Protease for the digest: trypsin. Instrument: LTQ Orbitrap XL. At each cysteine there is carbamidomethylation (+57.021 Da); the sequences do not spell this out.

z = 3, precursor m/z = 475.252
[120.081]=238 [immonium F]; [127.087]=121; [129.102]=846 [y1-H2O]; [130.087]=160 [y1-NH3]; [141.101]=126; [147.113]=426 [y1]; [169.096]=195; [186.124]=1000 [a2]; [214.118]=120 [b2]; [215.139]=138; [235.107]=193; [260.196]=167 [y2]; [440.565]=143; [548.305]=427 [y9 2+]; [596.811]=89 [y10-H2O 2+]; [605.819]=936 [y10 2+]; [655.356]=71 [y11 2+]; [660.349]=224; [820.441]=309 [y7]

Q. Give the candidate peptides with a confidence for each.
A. {"NVDFKTDKESLK": "almost certain"}

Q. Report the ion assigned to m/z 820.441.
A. m/z 820.441, ion y7, the last 7 residues (TDKESLK), charge 1+.

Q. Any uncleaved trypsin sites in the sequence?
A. 2, on the C-terminal side of K5 and K8.